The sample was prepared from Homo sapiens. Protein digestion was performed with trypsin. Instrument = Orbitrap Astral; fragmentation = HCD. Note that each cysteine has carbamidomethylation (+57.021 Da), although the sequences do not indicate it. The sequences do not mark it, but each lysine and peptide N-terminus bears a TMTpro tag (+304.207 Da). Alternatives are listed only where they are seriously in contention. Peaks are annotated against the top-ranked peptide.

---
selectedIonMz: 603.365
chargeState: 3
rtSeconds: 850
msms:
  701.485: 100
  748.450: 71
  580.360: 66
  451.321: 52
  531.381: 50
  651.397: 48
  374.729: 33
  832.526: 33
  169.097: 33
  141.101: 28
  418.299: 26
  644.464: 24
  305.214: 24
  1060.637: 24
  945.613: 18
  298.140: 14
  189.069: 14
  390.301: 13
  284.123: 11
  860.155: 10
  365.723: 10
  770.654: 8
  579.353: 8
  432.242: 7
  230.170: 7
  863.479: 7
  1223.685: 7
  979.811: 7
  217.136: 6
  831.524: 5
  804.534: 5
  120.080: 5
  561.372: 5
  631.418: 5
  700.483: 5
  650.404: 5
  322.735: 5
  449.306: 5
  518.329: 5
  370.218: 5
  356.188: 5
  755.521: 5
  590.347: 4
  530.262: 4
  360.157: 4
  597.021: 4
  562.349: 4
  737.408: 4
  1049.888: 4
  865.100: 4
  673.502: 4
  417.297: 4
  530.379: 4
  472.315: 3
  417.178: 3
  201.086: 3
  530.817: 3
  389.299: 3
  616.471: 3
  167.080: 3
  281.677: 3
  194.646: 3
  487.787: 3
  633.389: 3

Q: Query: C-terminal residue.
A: Lysine (K).

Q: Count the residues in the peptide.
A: 11 residues.

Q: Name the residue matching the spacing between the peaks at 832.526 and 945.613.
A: The step is 113.087; leucine or isoleucine (L/I) has residue mass 113.084 and matches it.

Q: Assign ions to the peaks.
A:
mz,ion
141.101,int PA-CO
169.097,int PA
189.069,int GM
201.086,int AE
281.677,y2-H2O++
284.123,int DPA
298.140,int PAE
305.214,intact tag
360.157,int MLD
365.723,y4-H2O++
374.729,y4++
390.301,a1
417.178,int GMLD
418.299,b1
432.242,y5++
451.321,y1
531.381,b2
562.349,y2-H2O
580.360,y2
616.471,a3
633.389,y3-H2O
644.464,b3
651.397,y3
701.485,b4
748.450,y4
804.534,a5
832.526,b5
863.479,y5
945.613,b6
1060.637,b7

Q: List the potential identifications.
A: ILLGMLDPAEK - 0.99

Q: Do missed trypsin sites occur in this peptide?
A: Zero.

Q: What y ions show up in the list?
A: y1, y2, y3, y4 and y5.

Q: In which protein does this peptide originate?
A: Peroxiredoxin-6 (PRDX6, P30041), residues 112 to 122.

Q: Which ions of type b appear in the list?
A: b1, b2, b3, b4, b5, b6 and b7.